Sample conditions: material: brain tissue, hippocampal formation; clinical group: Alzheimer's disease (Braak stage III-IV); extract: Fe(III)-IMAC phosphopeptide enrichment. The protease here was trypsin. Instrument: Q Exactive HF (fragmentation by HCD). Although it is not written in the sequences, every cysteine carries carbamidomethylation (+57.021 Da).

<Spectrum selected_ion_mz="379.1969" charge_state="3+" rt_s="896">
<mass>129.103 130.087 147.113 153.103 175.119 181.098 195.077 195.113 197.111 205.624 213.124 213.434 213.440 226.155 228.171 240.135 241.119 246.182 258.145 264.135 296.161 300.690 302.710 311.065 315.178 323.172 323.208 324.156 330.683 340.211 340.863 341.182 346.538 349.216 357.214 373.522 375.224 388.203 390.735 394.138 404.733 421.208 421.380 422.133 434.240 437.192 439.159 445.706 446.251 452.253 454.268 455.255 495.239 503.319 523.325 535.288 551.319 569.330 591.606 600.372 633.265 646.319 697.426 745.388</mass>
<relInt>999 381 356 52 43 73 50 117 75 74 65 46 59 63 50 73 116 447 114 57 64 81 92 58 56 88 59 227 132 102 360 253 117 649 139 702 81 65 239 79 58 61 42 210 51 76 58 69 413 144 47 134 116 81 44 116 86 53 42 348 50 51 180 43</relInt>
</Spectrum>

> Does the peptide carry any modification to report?
Yes, specifically phosphorylation on T3.

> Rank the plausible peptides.
KET[Phospho]PPKEVK (confidence 0.99)

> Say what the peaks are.
y1-H2O+ (129.103); p-NH3+++ (373.522); y6++ (349.216); y2+ (246.182); b8-H3PO4++ (446.251); y1-NH3+ (130.087); y1+ (147.113); y5+ (600.372); b3-H3PO4+ (341.182); y7-H3PO4++ (390.735); b3-NH3+ (422.133); y6+ (697.426); internal PPKE (452.253); y3-H2O+ (357.214); y8-H3PO4++ (455.255); p-H3PO4+++ (346.538); internal PP (195.113); b5-H3PO4+ (535.288); b2-NH3+ (241.119); b8++ (495.239); b2+ (258.145); y6-H2O++ (340.211); internal PPKEV (551.319); y3+ (375.224); y4+ (503.319); y5++ (300.690); b7-NH3++ (437.192); b2-H2O+ (240.135); b7++ (445.706); internal PK (226.155); internal PPK (323.208); b3+ (439.159); internal ET[Phospho] (311.065); y2-H2O+ (228.171); b5+ (633.265); internal PKEV (454.268)